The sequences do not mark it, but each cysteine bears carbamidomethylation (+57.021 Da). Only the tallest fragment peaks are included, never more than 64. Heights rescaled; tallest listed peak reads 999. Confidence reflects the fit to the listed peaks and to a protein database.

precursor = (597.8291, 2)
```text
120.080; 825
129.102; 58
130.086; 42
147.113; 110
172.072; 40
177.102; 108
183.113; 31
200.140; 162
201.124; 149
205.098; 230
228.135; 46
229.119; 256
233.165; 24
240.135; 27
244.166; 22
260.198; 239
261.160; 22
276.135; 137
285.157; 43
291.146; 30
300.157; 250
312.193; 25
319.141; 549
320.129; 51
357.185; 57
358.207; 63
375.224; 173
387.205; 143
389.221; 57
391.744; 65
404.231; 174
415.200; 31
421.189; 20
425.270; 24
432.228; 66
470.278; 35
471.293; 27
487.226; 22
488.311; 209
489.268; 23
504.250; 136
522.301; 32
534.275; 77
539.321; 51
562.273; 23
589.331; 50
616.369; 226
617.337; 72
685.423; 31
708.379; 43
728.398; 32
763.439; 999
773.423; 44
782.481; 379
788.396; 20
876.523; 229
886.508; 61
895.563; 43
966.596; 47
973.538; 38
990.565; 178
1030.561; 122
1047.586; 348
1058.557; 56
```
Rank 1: FGNIFQLDLK
Conf.: firm, 99%
Formula: C57H87N13O15
Calculated monoisotopic mass: 1193.6445 Da
Error: -0.7 ppm
Explained intensity: 76%
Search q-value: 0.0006
Organism: Mus musculus
Neutral mass: 1193.644 Da
Interpreted peaks:
```text
120.080; 825 (immonium F)
129.102; 58 (y1-H2O)
130.086; 42 (y1-NH3)
147.113; 110 (y1)
172.072; 40 (int(GN))
177.102; 108 (a2)
183.113; 31 (unassigned)
200.140; 162 (int(NI-CO))
201.124; 149 (int(LD-CO))
205.098; 230 (b2)
228.135; 46 (int(NI))
229.119; 256 (int(LD))
233.165; 24 (int(IF-CO))
240.135; 27 (unassigned)
244.166; 22 (unassigned)
260.198; 239 (y2)
261.160; 22 (int(IF))
276.135; 137 (int(FQ))
285.157; 43 (int(GNI))
291.146; 30 (a3)
300.157; 250 (unassigned)
312.193; 25 (unassigned)
319.141; 549 (b3)
320.129; 51 (unassigned)
357.185; 57 (unassigned)
358.207; 63 (unassigned)
375.224; 173 (y3)
387.205; 143 (unassigned)
389.221; 57 (int(IFQ))
391.744; 65 (unassigned)
404.231; 174 (a4)
415.200; 31 (b4-NH3)
421.189; 20 (unassigned)
425.270; 24 (unassigned)
432.228; 66 (b4)
470.278; 35 (unassigned)
471.293; 27 (unassigned)
487.226; 22 (unassigned)
488.311; 209 (y4)
489.268; 23 (unassigned)
504.250; 136 (int(FQLD))
522.301; 32 (unassigned)
534.275; 77 (unassigned)
539.321; 51 (unassigned)
562.273; 23 (b5-NH3)
589.331; 50 (unassigned)
616.369; 226 (y5)
617.337; 72 (unassigned)
685.423; 31 (unassigned)
708.379; 43 (unassigned)
728.398; 32 (unassigned)
763.439; 999 (y6)
773.423; 44 (unassigned)
782.481; 379 (unassigned)
788.396; 20 (unassigned)
876.523; 229 (y7)
886.508; 61 (unassigned)
895.563; 43 (unassigned)
966.596; 47 (unassigned)
973.538; 38 (y8-NH3)
990.565; 178 (y8)
1030.561; 122 (y9-NH3)
1047.586; 348 (y9)
1058.557; 56 (unassigned)
```

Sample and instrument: Sample source (organism): Mus musculus. Conditions of this sample: material: liver; extract: carbamyl-lysine peptide immunoenrichment. Digestion protease: trypsin. Peptides were fragmented with HCD and the spectra were recorded on Orbitrap Fusion Lumos.